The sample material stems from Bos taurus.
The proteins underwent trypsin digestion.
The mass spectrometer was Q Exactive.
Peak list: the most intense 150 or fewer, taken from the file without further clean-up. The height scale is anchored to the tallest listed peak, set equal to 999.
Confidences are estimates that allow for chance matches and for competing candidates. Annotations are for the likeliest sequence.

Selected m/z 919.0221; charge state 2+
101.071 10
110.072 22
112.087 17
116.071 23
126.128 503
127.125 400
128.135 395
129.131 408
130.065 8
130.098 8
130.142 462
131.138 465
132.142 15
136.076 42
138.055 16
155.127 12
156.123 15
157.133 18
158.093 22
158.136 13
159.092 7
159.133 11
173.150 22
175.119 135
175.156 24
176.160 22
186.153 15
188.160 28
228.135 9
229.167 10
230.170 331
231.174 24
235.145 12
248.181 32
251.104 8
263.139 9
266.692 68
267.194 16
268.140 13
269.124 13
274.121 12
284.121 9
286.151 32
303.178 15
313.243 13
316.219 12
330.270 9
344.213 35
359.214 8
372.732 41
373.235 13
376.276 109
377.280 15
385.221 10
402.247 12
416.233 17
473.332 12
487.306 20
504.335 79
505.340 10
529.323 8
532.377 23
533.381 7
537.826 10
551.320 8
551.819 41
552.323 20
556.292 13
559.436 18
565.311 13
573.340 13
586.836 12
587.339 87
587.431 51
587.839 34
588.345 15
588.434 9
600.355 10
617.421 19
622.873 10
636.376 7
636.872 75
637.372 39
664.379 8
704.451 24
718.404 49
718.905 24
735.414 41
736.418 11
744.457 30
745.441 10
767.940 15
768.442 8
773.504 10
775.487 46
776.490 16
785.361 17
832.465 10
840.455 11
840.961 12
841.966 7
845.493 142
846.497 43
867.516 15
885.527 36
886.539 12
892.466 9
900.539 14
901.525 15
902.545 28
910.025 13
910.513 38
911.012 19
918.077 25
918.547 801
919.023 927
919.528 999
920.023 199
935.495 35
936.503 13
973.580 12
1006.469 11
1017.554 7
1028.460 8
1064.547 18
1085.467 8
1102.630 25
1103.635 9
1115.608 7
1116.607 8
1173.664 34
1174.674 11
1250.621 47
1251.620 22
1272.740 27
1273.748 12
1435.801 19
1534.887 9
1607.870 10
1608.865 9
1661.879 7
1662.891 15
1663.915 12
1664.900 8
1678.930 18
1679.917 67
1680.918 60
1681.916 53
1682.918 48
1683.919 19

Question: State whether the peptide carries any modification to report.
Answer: Yes. Reportable: a TMT 6/10/11-plex tag on the N-terminus and a TMT 6/10/11-plex tag on K1.

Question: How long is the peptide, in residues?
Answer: Peptide length = 11 residues.

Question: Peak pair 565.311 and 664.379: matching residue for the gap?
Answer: Taking the difference yields 99.068, in agreement with valine (V), residue mass 99.068.

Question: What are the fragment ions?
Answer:
175.119  y1
303.178  y2
402.247  y3
565.311  y4
664.379  y5
735.414  y6
935.495  y8
1064.547  y9
1250.621  y10
587.431  b1
773.504  b2
902.545  b3
973.580  b4
1102.630  b5
551.819  b5 2+
1173.664  b6
587.339  b6 2+
1272.740  b7
636.872  b7 2+
1435.801  b8
718.404  b8 2+
767.940  b9 2+
158.093  y1-NH3
286.151  y2-NH3
385.221  y3-NH3
885.527  b3-NH3
559.436  a1
910.025  precursor-H2O 2+
910.513  precursor-NH3 2+
919.023  precursor 2+
101.071  immonium Q
112.087  immonium R-NH3
136.076  immonium Y
159.092  immonium W
230.170  tag ion
126.128  tag reporter
127.125  tag reporter
128.135  tag reporter
129.131  tag reporter
130.142  tag reporter
131.138  tag reporter
132.142  tag reporter isotope
231.174  tag ion isotope
552.323  b5 2+ isotope
587.839  b6 2+ isotope
588.345  b6 2+ 2nd isotope
588.434  b1 isotope
637.372  b7 2+ isotope
718.905  b8 2+ isotope
736.418  y6 isotope
768.442  b9 2+ isotope
911.012  precursor-NH3 2+ isotope
919.528  precursor 2+ isotope
920.023  precursor 2+ 2nd isotope
936.503  y8 isotope
1103.635  b5 isotope
1174.674  b6 isotope
1251.620  y10 isotope
1273.748  b7 isotope

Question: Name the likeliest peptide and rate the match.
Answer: (tmt)-K(tmt)WEAEAVYVQR (prob. 0.99)

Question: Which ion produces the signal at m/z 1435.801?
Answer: The signal at m/z 1435.801 is annotated b8: the first 8 residues (KWEAEAVY), charge 1+.

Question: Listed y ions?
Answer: y1, y2, y3, y4, y5, y6, y8, y9 and y10.

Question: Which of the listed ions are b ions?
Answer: b1, b2, b3, b4, b5, b6, b7, b8 and b9.

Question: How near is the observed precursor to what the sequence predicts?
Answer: The deviation from the calculated m/z of 919.0223 is -0.2 ppm.